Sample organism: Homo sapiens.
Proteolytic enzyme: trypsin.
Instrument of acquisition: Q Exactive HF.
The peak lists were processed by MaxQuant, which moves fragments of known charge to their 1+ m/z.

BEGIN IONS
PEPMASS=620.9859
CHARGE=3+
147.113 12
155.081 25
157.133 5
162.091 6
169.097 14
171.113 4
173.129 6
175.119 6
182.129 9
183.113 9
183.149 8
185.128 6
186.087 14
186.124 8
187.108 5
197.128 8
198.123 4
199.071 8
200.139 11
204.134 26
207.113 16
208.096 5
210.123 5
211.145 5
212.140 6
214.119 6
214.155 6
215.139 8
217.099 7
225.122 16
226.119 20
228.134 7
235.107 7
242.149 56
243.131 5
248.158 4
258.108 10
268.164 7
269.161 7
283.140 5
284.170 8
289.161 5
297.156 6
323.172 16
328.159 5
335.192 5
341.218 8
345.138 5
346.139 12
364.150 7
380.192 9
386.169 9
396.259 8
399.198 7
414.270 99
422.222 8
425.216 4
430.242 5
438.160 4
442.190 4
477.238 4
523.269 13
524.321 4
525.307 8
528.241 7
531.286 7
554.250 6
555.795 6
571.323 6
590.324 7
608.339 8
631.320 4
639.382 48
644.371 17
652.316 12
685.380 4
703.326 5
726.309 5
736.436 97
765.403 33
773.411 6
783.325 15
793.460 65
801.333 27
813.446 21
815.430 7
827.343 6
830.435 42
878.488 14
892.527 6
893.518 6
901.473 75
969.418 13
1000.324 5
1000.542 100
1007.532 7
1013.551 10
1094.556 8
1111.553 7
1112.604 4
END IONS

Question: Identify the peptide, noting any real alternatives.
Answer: AAAGQESEGPAVGPPQPLGK (confidence 0.99)

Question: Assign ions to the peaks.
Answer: 414.270 y4, 736.436 y7, 793.460 y8, 639.382 y6, 801.333 b9, 204.134 y2, 226.119 int(GPA), 323.172 int(PPQ), 783.325 b9-H2O, 969.418 b11, 147.113 y1, 386.169 int(AGQE), 380.192 int(GPPQ), 525.307 y5-NH3, 186.124 a3, 396.259 y4-H2O, 528.241 b6, 268.164 int(PAV), 399.198 b5, 228.134 int(AVG), 214.119 b3, 892.527 y9, 187.108 y2-NH3, 328.159 int(AAGQ), 726.309 b8-H2O, 345.138 int(QES)

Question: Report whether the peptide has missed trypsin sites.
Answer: No missed cleavages.

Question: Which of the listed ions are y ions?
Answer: y1, y2, y4, y6, y7, y8 and y9.